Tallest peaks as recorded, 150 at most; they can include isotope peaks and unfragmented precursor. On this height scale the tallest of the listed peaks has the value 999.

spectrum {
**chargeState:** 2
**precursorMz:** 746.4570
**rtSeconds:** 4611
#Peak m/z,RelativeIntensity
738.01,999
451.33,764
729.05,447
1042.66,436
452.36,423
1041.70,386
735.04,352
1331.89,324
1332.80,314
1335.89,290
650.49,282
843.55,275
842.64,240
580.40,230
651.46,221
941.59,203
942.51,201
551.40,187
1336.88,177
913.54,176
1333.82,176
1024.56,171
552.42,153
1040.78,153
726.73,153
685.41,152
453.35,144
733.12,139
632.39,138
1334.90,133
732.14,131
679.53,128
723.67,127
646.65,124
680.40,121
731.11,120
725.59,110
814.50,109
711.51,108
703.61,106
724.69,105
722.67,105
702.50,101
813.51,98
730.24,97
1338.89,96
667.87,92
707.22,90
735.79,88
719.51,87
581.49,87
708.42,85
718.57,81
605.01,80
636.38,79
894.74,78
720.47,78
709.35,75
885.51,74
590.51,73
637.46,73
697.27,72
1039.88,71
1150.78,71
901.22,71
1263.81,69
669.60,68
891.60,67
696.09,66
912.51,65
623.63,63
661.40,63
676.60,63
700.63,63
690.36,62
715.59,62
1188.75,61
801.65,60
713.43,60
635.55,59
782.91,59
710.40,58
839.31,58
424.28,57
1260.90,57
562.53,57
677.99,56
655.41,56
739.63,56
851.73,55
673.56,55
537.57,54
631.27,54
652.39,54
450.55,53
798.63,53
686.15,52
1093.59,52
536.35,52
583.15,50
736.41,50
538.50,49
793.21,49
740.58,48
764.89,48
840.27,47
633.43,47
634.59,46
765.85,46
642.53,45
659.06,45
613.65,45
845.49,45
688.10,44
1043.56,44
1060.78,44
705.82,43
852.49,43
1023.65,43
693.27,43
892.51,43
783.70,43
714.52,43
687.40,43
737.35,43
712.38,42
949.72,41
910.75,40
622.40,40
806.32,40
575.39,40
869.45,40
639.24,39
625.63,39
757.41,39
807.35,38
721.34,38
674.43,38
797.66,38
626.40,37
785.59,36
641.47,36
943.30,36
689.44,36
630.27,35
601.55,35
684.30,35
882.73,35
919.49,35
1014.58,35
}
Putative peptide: (+304.21)-FVVYVEK(+304.21) (near certain)
Error: +0.0 ppm
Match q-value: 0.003
Protein: GEO07453p1 (RpL26, Q9VVU2)
Observed mass: 1490.899 Da
Order not fixed by the main ion series: none
Fragment matches:
| m/z | ion |
|---|---|
| 451.33 | y1 |
| 551.40 | b2 |
| 580.40 | y2 |
| 581.49 | y2 isotope |
| 632.39 | b3-H2O |
| 633.43 | b3-H2O isotope |
| 650.49 | b3 |
| 679.53 | y3 |
| 813.51 | b4 |
| 842.64 | y4 |
| 941.59 | y5 |
| 1040.78 | y6 |
| 1041.70 | b6 |

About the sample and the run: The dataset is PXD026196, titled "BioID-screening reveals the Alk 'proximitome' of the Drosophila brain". The analysed material came from Drosophila melanogaster. The sample: material: larval brain; extract: streptavidin pull-down of biotinylated proteins. The peptides result from digestion with trypsin. Measured on Orbitrap Fusion Lumos (CID). The fragment scans are low resolution (about ±0.5 m/z).